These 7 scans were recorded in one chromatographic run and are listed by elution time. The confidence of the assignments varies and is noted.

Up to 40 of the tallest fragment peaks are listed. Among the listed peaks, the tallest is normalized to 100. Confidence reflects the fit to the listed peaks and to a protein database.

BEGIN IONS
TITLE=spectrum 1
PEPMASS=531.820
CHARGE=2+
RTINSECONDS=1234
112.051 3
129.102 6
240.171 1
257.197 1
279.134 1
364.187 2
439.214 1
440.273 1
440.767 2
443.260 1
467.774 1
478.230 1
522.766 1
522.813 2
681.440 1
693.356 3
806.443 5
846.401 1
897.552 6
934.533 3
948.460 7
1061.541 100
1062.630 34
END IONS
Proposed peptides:
#1 KKISKNPTF 99%
Protein: Cell growth-regulating nucleolar protein (LYAR, Q9NX58)
Organism: Homo sapiens
Ion assignments: 364.187 y3+ | 478.230 y4+ | 693.356 y6+ | 806.443 y7+ | 934.533 y8+ | 467.774 y8++ | 257.197 b2+ | 897.552 b8+ | 240.171 b2-NH3+ | 681.440 b6-H2O+ | 440.273 b8-H2O++ | 440.767 b8-NH3++ | 522.813 prec-H2O++ | 1062.630 prec+

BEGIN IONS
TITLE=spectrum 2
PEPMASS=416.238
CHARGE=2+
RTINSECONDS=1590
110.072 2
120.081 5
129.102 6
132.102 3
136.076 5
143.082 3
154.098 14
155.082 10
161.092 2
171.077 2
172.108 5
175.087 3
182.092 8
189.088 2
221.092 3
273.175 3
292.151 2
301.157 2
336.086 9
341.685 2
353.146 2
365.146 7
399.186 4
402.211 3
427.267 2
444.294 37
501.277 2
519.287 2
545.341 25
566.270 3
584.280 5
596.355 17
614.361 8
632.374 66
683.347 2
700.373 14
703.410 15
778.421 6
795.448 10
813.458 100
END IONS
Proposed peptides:
#1 QASTGRVL 99%
Protein: Smoothelin (SMTN, P53814)
Organism: Homo sapiens
Ion assignments: 132.102 y1+ | 444.294 y4+ | 545.341 y5+ | 273.175 y5++ | 632.374 y6+ | 703.410 y7+ | 301.157 b6++ | 700.373 b7+ | 427.267 y4-NH3+ | 614.361 y6-H2O+ | 182.092 b2-H2O+ | 584.280 b6-NH3+ | 292.151 b6-H2O++ | 683.347 b7-NH3+ | 341.685 b7-H2O++ | 172.108 a2+ | 161.092 internal ST-CO | 171.077 internal ST-H2O | 189.088 internal ST | 402.211 internal STGR

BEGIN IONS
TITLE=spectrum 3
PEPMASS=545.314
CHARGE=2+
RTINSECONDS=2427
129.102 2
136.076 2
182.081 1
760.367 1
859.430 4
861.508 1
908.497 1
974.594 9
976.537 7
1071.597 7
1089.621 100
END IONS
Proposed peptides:
#1 DRIKARMSL 60%
Ion assignments: 974.594 y8+ | 1089.621 prec+

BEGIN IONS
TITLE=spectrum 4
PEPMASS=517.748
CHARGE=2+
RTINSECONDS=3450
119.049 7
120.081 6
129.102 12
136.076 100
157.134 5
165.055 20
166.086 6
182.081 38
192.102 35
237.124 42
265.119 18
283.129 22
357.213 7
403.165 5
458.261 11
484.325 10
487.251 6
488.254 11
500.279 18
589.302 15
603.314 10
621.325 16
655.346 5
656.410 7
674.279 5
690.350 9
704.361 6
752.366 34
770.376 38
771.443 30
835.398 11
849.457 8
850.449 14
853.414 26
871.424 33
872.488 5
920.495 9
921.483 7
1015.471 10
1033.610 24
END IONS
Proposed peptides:
#1 YTDKIMTY 99%
Protein: Cytosolic purine 5'-nucleotidase (NT5C2, P49902)
Organism: Homo sapiens
Ion assignments: 182.081 y1+ | 283.129 y2+ | 655.346 y5+ | 770.376 y6+ | 871.424 y7+ | 265.119 b2+ | 621.325 b5+ | 752.366 b6+ | 853.414 b7+ | 603.314 b5-H2O+ | 835.398 b7-H2O+ | 237.124 a2+ | 357.213 internal DKI | 458.261 internal TDKI | 488.254 internal DKIM | 136.076 Imm-Y

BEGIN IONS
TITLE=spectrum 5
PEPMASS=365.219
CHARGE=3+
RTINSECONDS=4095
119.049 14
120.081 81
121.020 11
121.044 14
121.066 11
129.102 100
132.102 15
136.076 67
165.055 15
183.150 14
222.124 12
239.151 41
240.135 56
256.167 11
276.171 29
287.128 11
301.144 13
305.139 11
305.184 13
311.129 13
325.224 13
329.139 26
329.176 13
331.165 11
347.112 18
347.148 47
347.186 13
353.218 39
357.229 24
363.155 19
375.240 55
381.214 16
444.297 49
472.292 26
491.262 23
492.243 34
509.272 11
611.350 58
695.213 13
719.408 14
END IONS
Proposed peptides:
#1 FKVPLQKSF 99%
Protein: RNA/RNP complex-1-interacting phosphatase (DUSP11, O75319)
Organism: Homo sapiens
Ion assignments: 381.214 y3+ | 509.272 y4+ | 719.408 y6+ | 276.171 b2+ | 375.240 b3+ | 472.292 b4+ | 491.262 y4-H2O+ | 492.243 y4-NH3+ | 357.229 b3-H2O+ | 444.297 a4+ | 325.224 internal KVP | 120.081 Imm-F

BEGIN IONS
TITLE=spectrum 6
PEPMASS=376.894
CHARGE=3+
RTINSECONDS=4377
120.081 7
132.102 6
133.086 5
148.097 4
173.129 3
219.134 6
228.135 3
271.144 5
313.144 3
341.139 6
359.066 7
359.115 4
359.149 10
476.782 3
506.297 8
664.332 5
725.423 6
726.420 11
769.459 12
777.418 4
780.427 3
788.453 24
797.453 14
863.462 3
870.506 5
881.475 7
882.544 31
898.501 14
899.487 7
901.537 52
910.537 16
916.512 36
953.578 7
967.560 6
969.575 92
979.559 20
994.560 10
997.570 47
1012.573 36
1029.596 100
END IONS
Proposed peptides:
#1 VQWRRALSL 99%
Protein: E3 ubiquitin-protein ligase TRIM56 (TRIM56, Q9BRZ2)
Organism: Homo sapiens
Ion assignments: 132.102 y1+ | 219.134 y2+ | 901.537 y7+ | 1029.596 y8+ | 228.135 b2+ | 726.420 b5+ | 797.453 b6+ | 910.537 b7+ | 997.570 b8+ | 1012.573 y8-NH3+ | 506.297 y8-H2O++ | 780.427 b6-NH3+ | 979.559 b8-H2O+ | 769.459 a6+ | 882.544 a7+ | 969.575 a8+

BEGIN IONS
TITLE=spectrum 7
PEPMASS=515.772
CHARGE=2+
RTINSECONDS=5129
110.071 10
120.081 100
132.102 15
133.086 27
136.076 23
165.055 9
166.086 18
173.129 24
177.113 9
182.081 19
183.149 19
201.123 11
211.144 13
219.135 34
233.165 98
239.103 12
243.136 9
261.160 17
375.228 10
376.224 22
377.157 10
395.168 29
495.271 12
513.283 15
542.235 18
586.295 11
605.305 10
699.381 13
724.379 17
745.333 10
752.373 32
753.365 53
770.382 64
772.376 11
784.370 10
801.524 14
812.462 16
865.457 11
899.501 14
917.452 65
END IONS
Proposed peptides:
#1 LFQEHPIF 99%
Protein: L-serine dehydratase/L-threonine deaminase (SDS, P20132)
Organism: Homo sapiens
Ion assignments: 166.086 y1+ | 376.224 y3+ | 513.283 y4+ | 770.382 y6+ | 917.452 y7+ | 261.160 b2+ | 752.373 b6+ | 865.457 b7+ | 495.271 y4-H2O+ | 233.165 a2+ | 724.379 a6+ | 183.149 internal PI-CO | 211.144 internal PI | 377.157 internal QEH-H2O | 395.168 internal QEH | 542.235 internal FQEH | 110.071 Imm-H | 120.081 Imm-F

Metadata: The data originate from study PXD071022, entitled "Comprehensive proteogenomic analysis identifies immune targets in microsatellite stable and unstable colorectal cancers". Organism: Homo sapiens. Recorded for this sample: material: primary tumor tissue (colon); clinical group: colorectal adenocarcinoma; extract: HLA class I peptides (W6/32 immunoprecipitation). Sample preparation did not include digestion with a protease. Measured on Orbitrap Ascend.